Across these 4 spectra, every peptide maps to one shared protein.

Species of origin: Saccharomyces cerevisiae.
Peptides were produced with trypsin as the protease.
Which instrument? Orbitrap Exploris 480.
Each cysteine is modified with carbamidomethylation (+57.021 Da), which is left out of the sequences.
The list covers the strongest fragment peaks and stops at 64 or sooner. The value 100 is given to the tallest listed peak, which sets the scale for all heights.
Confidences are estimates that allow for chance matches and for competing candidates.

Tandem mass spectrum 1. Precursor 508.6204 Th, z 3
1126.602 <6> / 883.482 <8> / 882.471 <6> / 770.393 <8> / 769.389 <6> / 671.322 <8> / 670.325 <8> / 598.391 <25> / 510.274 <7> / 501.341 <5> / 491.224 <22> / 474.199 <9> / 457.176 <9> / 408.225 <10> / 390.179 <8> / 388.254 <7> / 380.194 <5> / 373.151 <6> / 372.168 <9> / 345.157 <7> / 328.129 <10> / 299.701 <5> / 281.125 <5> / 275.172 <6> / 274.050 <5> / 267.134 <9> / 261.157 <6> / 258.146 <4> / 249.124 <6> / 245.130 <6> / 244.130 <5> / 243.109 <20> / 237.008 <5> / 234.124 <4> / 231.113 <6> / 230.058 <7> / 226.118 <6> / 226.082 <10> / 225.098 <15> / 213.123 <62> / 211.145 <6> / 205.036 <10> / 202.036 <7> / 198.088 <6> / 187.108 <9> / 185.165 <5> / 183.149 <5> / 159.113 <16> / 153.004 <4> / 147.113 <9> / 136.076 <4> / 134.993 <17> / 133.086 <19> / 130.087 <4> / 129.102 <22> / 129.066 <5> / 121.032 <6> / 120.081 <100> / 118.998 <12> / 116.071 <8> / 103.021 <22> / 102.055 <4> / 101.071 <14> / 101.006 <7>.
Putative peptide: VSVIDKLVFDFGGK
Conf.: near certain
Peak identities:
1126.602 <6> "unassigned" / 883.482 <8> "unassigned" / 882.471 <6> "y8+" / 770.393 <8> "unassigned" / 769.389 <6> "y7+" / 671.322 <8> "unassigned" / 670.325 <8> "y6+" / 598.391 <25> "unassigned" / 510.274 <7> "unassigned" / 501.341 <5> "unassigned" / 491.224 <22> "unassigned" / 474.199 <9> "unassigned" / 457.176 <9> "unassigned" / 408.225 <10> "y4+" / 390.179 <8> "unassigned" / 388.254 <7> "unassigned" / 380.194 <5> "unassigned" / 373.151 <6> "unassigned" / 372.168 <9> "unassigned" / 345.157 <7> "unassigned" / 328.129 <10> "unassigned" / 299.701 <5> "unassigned" / 281.125 <5> "unassigned" / 275.172 <6> "unassigned" / 274.050 <5> "unassigned" / 267.134 <9> "unassigned" / 261.157 <6> "y3+" / 258.146 <4> "unassigned" / 249.124 <6> "unassigned" / 245.130 <6> "unassigned" / 244.130 <5> "y3-NH3+" / 243.109 <20> "unassigned" / 237.008 <5> "unassigned" / 234.124 <4> "unassigned" / 231.113 <6> "unassigned" / 230.058 <7> "unassigned" / 226.118 <6> "unassigned" / 226.082 <10> "unassigned" / 225.098 <15> "unassigned" / 213.123 <62> "unassigned" / 211.145 <6> "unassigned" / 205.036 <10> "unassigned" / 202.036 <7> "unassigned" / 198.088 <6> "unassigned" / 187.108 <9> "b2+" / 185.165 <5> "unassigned" / 183.149 <5> "unassigned" / 159.113 <16> "a2+" / 153.004 <4> "unassigned" / 147.113 <9> "y1+" / 136.076 <4> "unassigned" / 134.993 <17> "unassigned" / 133.086 <19> "unassigned" / 130.087 <4> "y1-NH3+" / 129.102 <22> "y1-H2O+" / 129.066 <5> "unassigned" / 121.032 <6> "unassigned" / 120.081 <100> "immonium F" / 118.998 <12> "unassigned" / 116.071 <8> "unassigned" / 103.021 <22> "unassigned" / 102.055 <4> "unassigned" / 101.071 <14> "unassigned" / 101.006 <7> "unassigned".

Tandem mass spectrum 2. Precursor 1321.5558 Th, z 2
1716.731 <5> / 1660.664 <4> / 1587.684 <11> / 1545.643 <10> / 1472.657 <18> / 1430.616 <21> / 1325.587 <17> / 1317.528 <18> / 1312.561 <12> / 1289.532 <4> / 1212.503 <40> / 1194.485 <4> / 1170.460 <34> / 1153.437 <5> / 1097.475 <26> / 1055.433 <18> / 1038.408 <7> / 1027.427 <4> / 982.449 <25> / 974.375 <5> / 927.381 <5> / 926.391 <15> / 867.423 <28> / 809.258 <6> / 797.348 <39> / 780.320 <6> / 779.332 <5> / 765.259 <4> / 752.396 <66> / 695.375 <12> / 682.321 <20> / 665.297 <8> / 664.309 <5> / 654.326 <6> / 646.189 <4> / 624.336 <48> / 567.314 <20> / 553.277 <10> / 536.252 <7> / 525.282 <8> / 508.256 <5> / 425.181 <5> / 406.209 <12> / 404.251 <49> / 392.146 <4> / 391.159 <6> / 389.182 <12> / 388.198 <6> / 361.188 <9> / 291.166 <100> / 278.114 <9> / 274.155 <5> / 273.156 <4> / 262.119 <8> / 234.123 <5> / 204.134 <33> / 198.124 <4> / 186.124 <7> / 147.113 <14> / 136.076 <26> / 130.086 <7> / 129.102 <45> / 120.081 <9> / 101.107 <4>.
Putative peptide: KYNFEDEEDFIDDDDGAGYISGK
Conf.: near certain
Peak identities:
1716.731 <5> "y16+" / 1660.664 <4> "b13+" / 1587.684 <11> "y15+" / 1545.643 <10> "b12+" / 1472.657 <18> "y14+" / 1430.616 <21> "b11+" / 1325.587 <17> "y13+" / 1317.528 <18> "b10+" / 1312.561 <12> "precursor-H2O++" / 1289.532 <4> "a10+" / 1212.503 <40> "y12+" / 1194.485 <4> "y12-H2O+" / 1170.460 <34> "b9+" / 1153.437 <5> "b9-NH3+" / 1097.475 <26> "y11+" / 1055.433 <18> "b8+" / 1038.408 <7> "b18++" / 1027.427 <4> "unassigned" / 982.449 <25> "y10+" / 974.375 <5> "b16++" / 927.381 <5> "unassigned" / 926.391 <15> "b7+" / 867.423 <28> "y9+" / 809.258 <6> "unassigned" / 797.348 <39> "b6+" / 780.320 <6> "b6-NH3+" / 779.332 <5> "b6-H2O+" / 765.259 <4> "unassigned" / 752.396 <66> "y8+" / 695.375 <12> "y7+" / 682.321 <20> "b5+" / 665.297 <8> "b5-NH3+" / 664.309 <5> "b5-H2O+" / 654.326 <6> "a5+" / 646.189 <4> "unassigned" / 624.336 <48> "y6+" / 567.314 <20> "y5+" / 553.277 <10> "b4+" / 536.252 <7> "b4-NH3+" / 525.282 <8> "a4+" / 508.256 <5> "unassigned" / 425.181 <5> "YNF internal" / 406.209 <12> "b3+" / 404.251 <49> "y4+" / 392.146 <4> "FED internal" / 391.159 <6> "NFE internal" / 389.182 <12> "b3-NH3+" / 388.198 <6> "b3-H2O+" / 361.188 <9> "unassigned" / 291.166 <100> "y3+" / 278.114 <9> "YN internal" / 274.155 <5> "b2-H2O+" / 273.156 <4> "y3-H2O+" / 262.119 <8> "NF internal" / 234.123 <5> "NF-CO internal" / 204.134 <33> "y2+" / 198.124 <4> "unassigned" / 186.124 <7> "y2-H2O+" / 147.113 <14> "y1+" / 136.076 <26> "immonium Y" / 130.086 <7> "y1-NH3+" / 129.102 <45> "y1-H2O+" / 120.081 <9> "immonium F" / 101.107 <4> "a1+".

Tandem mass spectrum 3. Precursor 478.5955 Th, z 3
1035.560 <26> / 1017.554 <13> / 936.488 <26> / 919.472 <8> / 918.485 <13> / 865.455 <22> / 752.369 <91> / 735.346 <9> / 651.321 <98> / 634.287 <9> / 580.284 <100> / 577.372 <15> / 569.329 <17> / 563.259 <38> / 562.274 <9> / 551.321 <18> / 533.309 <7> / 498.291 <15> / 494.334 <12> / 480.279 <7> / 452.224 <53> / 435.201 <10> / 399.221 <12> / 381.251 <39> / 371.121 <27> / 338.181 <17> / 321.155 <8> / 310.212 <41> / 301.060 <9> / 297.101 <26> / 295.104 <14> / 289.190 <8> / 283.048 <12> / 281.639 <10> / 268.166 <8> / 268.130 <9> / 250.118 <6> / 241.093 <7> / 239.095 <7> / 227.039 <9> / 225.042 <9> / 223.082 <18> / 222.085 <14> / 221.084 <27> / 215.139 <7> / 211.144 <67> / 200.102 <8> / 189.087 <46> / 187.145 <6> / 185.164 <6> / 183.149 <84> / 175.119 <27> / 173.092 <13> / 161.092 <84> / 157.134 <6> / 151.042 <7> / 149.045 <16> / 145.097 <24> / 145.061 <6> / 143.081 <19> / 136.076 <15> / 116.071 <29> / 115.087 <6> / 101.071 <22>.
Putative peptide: TSPIVALTAQNYR
Conf.: near certain
Peak identities:
1035.560 <26> "y9+" / 1017.554 <13> "y9-H2O+" / 936.488 <26> "y8+" / 919.472 <8> "unassigned" / 918.485 <13> "y8-H2O+" / 865.455 <22> "y7+" / 752.369 <91> "y6+" / 735.346 <9> "y6-NH3+" / 651.321 <98> "y5+" / 634.287 <9> "unassigned" / 580.284 <100> "y4+" / 577.372 <15> "unassigned" / 569.329 <17> "b6+" / 563.259 <38> "y4-NH3+" / 562.274 <9> "y4-H2O+" / 551.321 <18> "b6-H2O+" / 533.309 <7> "unassigned" / 498.291 <15> "b5+" / 494.334 <12> "PIVAL internal" / 480.279 <7> "b5-H2O+" / 452.224 <53> "y3+" / 435.201 <10> "y3-NH3+" / 399.221 <12> "b4+" / 381.251 <39> "PIVA internal" / 371.121 <27> "unassigned" / 338.181 <17> "y2+" / 321.155 <8> "y2-NH3+" / 310.212 <41> "PIV internal" / 301.060 <9> "unassigned" / 297.101 <26> "unassigned" / 295.104 <14> "unassigned" / 289.190 <8> "unassigned" / 283.048 <12> "unassigned" / 281.639 <10> "unassigned" / 268.166 <8> "unassigned" / 268.130 <9> "b3-H2O+" / 250.118 <6> "unassigned" / 241.093 <7> "unassigned" / 239.095 <7> "unassigned" / 227.039 <9> "unassigned" / 225.042 <9> "unassigned" / 223.082 <18> "unassigned" / 222.085 <14> "unassigned" / 221.084 <27> "unassigned" / 215.139 <7> "LT internal" / 211.144 <67> "PI internal" / 200.102 <8> "AQ internal" / 189.087 <46> "b2+" / 187.145 <6> "LT-CO internal" / 185.164 <6> "unassigned" / 183.149 <84> "PI-CO internal" / 175.119 <27> "y1+" / 173.092 <13> "TA internal" / 161.092 <84> "a2+" / 157.134 <6> "unassigned" / 151.042 <7> "unassigned" / 149.045 <16> "unassigned" / 145.097 <24> "TA-CO internal" / 145.061 <6> "unassigned" / 143.081 <19> "unassigned" / 136.076 <15> "immonium Y" / 116.071 <29> "unassigned" / 115.087 <6> "unassigned" / 101.071 <22> "immonium Q".

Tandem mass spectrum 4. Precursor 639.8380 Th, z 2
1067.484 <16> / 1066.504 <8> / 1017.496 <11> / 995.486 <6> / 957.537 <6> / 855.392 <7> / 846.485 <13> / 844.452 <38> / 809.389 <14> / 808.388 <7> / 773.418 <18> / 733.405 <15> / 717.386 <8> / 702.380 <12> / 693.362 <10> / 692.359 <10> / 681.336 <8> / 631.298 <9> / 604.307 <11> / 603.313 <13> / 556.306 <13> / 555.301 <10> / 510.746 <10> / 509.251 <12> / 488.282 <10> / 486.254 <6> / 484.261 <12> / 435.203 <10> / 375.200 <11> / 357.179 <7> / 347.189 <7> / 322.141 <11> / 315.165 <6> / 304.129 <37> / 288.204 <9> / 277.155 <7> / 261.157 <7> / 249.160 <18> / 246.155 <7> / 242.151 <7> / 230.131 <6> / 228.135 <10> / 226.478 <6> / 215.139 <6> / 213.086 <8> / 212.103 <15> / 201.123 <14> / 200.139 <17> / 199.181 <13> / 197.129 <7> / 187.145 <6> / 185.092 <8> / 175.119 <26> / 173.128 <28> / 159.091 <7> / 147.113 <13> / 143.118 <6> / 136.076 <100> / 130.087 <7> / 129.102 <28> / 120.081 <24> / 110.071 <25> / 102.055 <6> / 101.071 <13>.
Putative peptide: GTYIAAVDLNNK
Conf.: near certain
Peak identities:
1067.484 <16> "unassigned" / 1066.504 <8> "unassigned" / 1017.496 <11> "unassigned" / 995.486 <6> "unassigned" / 957.537 <6> "y9+" / 855.392 <7> "unassigned" / 846.485 <13> "unassigned" / 844.452 <38> "y8+" / 809.389 <14> "unassigned" / 808.388 <7> "unassigned" / 773.418 <18> "y7+" / 733.405 <15> "unassigned" / 717.386 <8> "unassigned" / 702.380 <12> "y6+" / 693.362 <10> "unassigned" / 692.359 <10> "unassigned" / 681.336 <8> "unassigned" / 631.298 <9> "unassigned" / 604.307 <11> "unassigned" / 603.313 <13> "y5+" / 556.306 <13> "unassigned" / 555.301 <10> "unassigned" / 510.746 <10> "unassigned" / 509.251 <12> "unassigned" / 488.282 <10> "y4+" / 486.254 <6> "unassigned" / 484.261 <12> "unassigned" / 435.203 <10> "unassigned" / 375.200 <11> "y3+" / 357.179 <7> "AAVD internal" / 347.189 <7> "unassigned" / 322.141 <11> "b3+" / 315.165 <6> "unassigned" / 304.129 <37> "b3-H2O+" / 288.204 <9> "unassigned" / 277.155 <7> "unassigned" / 261.157 <7> "y2+" / 249.160 <18> "unassigned" / 246.155 <7> "unassigned" / 242.151 <7> "AAV internal" / 230.131 <6> "unassigned" / 228.135 <10> "unassigned" / 226.478 <6> "unassigned" / 215.139 <6> "unassigned" / 213.086 <8> "unassigned" / 212.103 <15> "unassigned" / 201.123 <14> "unassigned" / 200.139 <17> "unassigned" / 199.181 <13> "unassigned" / 197.129 <7> "unassigned" / 187.145 <6> "unassigned" / 185.092 <8> "unassigned" / 175.119 <26> "unassigned" / 173.128 <28> "unassigned" / 159.091 <7> "unassigned" / 147.113 <13> "y1+" / 143.118 <6> "unassigned" / 136.076 <100> "immonium Y" / 130.087 <7> "y1-NH3+" / 129.102 <28> "y1-H2O+" / 120.081 <24> "unassigned" / 110.071 <25> "unassigned" / 102.055 <6> "unassigned" / 101.071 <13> "unassigned".

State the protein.
DNA polymerase alpha-binding protein (CTF4, Q01454).

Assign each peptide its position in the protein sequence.
VSVIDKLVFDFGGK (2-15), GTYIAAVDLNNK (288-299), KYNFEDEEDFIDDDDGAGYISGK (425-447), TSPIVALTAQNYR (612-624).

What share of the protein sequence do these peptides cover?
The covered part amounts to 62 of 927 residues (7%).